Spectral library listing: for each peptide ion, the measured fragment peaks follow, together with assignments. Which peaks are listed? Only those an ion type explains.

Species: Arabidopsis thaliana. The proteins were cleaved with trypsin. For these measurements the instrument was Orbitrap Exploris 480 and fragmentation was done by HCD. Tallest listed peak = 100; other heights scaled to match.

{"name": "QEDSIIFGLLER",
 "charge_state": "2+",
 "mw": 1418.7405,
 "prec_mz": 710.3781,
 "Mz": [120.081, 175.119, 230.112, 241.080, 332.108, 443.138, 587.350, 701.369, 734.430, 847.501, 960.589, 1047.634, 1162.651, 1291.691],
 "relInt": [100, 38, 8, 7, 7, 9, 20, 23, 40, 30, 8, 9, 19, 7],
 "assignment": ["immonium F", "y(1)", "a(2)", "b(2)-NH3", "int. EDS", "b(4)-NH3", "y(5)", "precursor-H2O++", "y(6)", "y(7)", "y(8)", "y(9)", "y(10)", "y(11)"]}
Confidence: secure

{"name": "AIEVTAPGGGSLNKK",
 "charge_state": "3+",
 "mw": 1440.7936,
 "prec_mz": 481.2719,
 "Mz": [129.102, 130.086, 147.113, 157.133, 185.128, 312.156, 330.165, 429.245, 464.768, 760.431, 857.482, 1029.578],
 "relInt": [80, 27, 48, 100, 33, 19, 12, 79, 11, 18, 61, 9],
 "assignment": ["y(1)-H2O", "y(1)-NH3", "y(1)", "a(2)", "b(2)", "int. EVT-H2O", "int. EVT", "y(9)++", "y(10)++", "y(8)", "y(9)", "y(11)"]}
Confidence: secure

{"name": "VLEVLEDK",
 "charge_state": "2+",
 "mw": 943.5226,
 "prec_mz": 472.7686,
 "Mz": [129.102, 130.086, 147.112, 185.164, 213.159, 262.140, 342.203, 504.265, 603.334, 714.365, 732.374, 845.463],
 "relInt": [100, 23, 37, 21, 10, 6, 3, 5, 6, 4, 14, 5],
 "assignment": ["y(1)-H2O", "y(1)-NH3", "y(1)", "a(2)", "b(2)", "y(2)", "b(3)", "y(4)", "y(5)", "y(6)-H2O", "y(6)", "y(7)"]}
Confidence: secure